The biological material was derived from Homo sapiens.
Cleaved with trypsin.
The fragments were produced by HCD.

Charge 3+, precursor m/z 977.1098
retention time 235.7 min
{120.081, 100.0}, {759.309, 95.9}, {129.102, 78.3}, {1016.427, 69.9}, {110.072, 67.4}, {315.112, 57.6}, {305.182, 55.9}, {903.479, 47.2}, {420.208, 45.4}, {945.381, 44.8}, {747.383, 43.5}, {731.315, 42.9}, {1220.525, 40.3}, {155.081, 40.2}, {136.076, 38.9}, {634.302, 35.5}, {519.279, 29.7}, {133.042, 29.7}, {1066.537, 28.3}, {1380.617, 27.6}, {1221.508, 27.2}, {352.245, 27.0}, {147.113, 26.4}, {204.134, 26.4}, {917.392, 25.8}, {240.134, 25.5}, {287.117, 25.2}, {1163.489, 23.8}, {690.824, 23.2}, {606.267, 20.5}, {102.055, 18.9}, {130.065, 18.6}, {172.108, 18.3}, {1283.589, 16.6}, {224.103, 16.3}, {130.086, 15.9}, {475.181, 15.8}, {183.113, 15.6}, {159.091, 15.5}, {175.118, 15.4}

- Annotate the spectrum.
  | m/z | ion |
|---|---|
| 147.11 | y(1) +K |
| 204.13 | y(2) +G |
| 305.18 | y(3) +T |
| 420.21 | y(4) +D |
| 519.28 | y(5) +V |
| 634.30 | y(6) +D |
| 747.38 | y(7) +I |
| 903.48 | y(9) +GV |
| 1066.54 | y(10) +Y |
| 1283.59 | y(12) +GC[Carbamidomethyl] |
| 690.82 | y(13)++ +P |
| 475.18 | b(4) |
| 759.31 | b(6) +FH |
| 945.38 | b(7) +W |
| 1016.43 | b(8) +A |
| 1163.49 | b(9) +F |
| 1220.53 | b(10) +G |
| 129.10 | y(1)-H2O |
| 130.09 | y(1)-NH3 |
| 731.32 | a(6) |
| 917.39 | a(7) |
| 155.08 | internal PG |
| 315.11 | internal PGC[Carbamidomethyl] |
| 102.06 | imm(E) |
| 110.07 | imm(H) |
| 120.08 | imm(F) |
| 133.04 | imm(C(cam)) |
| 136.08 | imm(Y) |
| 159.09 | imm(W) |

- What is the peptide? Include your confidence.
  [Gln->pyro-Glu]-QESFFHWAFGVTEPGC[Carbamidomethyl]YGVIDVDTGK, probability 99%

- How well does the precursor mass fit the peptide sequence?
  The theoretical value, m/z 977.1094, yields a relative error of +0.4 ppm.

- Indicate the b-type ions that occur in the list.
  b4, b6, b7, b8, b9 and b10.

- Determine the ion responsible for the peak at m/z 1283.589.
  That peak, m/z 1283.589, is y(12): the last 12 residues (GCYGVIDVDTGK), charge 1+.